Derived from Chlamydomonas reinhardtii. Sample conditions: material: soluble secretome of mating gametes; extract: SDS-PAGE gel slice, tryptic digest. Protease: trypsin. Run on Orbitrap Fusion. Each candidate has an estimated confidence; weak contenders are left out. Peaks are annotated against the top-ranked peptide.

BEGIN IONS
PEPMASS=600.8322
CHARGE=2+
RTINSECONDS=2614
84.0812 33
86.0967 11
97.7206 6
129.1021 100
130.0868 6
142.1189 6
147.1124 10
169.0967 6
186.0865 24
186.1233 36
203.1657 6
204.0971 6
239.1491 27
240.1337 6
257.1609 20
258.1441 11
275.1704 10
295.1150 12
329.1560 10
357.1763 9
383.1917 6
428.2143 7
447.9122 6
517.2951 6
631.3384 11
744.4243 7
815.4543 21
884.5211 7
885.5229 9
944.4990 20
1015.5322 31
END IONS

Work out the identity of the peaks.
147.1124 y1+ +K, 275.1704 y2+ +Q, 517.2951 y4+ +EI, 631.3384 y5+ +N, 744.4243 y6+ +I, 815.4543 y7+ +A, 944.4990 y8+ +E, 1015.5322 y9+ +A, 186.1233 b2+ +GK, 257.1609 b3+ +A, 129.1021 y1-H2O+, 130.0868 y1-NH3+, 258.1441 y2-NH3+, 169.0967 b2-NH3+, 239.1491 b3-H2O+, 240.1337 b3-NH3+, 357.1763 internal INE, 428.2143 internal EAIN, 84.0812 K-NH3 immonium, 86.0967 L/I immonium

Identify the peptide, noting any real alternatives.
GKAEAINEIQK
Confidence in the match: 0.99

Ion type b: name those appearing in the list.
b2 and b3.

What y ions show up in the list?
y1, y2, y4, y5, y6, y7, y8 and y9.

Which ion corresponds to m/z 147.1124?
The m/z 147.1124 peak is y1+, meaning the last residue (K), charge 1+.